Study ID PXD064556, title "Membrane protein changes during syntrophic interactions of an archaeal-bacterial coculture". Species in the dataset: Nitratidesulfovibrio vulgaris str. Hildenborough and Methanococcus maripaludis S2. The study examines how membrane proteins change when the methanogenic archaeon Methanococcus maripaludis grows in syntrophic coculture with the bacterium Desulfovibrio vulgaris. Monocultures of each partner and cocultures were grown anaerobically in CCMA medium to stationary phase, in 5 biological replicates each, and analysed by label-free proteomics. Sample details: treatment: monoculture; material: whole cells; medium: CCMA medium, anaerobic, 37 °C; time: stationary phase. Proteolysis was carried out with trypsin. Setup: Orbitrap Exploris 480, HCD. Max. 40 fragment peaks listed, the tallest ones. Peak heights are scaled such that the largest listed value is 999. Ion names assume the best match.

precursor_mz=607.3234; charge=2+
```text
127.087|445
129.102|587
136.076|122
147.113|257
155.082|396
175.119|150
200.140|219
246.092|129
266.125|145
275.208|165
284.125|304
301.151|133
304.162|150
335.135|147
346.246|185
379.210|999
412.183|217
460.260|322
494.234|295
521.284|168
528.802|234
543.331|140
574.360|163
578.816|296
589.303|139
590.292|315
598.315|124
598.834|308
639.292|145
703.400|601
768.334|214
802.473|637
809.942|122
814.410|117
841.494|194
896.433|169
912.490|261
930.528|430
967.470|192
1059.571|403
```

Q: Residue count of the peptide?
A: The peptide is 11 residues long.

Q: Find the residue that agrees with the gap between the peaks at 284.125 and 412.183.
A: Observed difference: 128.058. Matching residue: glutamine (Q). Residue mass: 128.059.

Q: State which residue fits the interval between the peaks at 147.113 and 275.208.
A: The step is 128.095; lysine (K) has residue mass 128.095 and matches it.

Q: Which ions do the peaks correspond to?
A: y1+ +K 147.11 | y2+ +K 275.21 | y3+ +A 346.25 | y5+ +EV 574.36 | y6+ +E 703.40 | y7+ +V 802.47 | y8+ +Q 930.53 | y9+ +E 1059.57 | y10++ +P 578.82 | b2+ +GP 155.08 | b3+ +E 284.13 | b4+ +Q 412.18 | y1-H2O+ 129.10 | y9-H2O++ 521.28 | a2+ 127.09 | precursor-H2O++ 598.32 | int. AK 200.14

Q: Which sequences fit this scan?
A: GPEQVEEVAKK, high, 99%